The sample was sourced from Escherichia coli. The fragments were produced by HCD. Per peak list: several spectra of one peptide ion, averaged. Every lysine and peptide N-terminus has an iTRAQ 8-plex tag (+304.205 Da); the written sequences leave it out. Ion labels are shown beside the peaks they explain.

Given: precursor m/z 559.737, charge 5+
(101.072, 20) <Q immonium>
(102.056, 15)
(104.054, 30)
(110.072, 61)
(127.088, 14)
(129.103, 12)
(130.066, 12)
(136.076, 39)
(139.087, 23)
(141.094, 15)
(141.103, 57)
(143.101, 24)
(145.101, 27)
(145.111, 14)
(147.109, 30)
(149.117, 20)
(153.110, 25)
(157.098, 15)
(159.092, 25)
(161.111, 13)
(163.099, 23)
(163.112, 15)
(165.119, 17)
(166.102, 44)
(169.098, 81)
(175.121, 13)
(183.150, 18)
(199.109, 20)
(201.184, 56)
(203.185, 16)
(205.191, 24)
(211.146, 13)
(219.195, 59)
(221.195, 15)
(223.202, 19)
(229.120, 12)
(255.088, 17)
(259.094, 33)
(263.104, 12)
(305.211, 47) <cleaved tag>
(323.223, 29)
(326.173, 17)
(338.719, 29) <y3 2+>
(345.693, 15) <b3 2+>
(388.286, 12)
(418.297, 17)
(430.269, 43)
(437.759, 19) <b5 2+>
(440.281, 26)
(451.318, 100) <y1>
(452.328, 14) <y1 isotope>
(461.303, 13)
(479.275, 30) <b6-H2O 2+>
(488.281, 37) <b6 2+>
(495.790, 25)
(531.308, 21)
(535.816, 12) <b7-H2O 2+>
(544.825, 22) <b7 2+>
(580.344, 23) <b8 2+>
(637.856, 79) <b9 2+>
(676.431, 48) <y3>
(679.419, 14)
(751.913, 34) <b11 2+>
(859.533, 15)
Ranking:
#1 RNDALTLADIDALKPQK (0.99)
Theoretical neutral mass: 2793.6481 Da | Share of listed intensity explained: 30% | Species: Escherichia coli | Order taken from the database: R1-D3, A4-L5, I10-D11, A12-K14, P15-Q16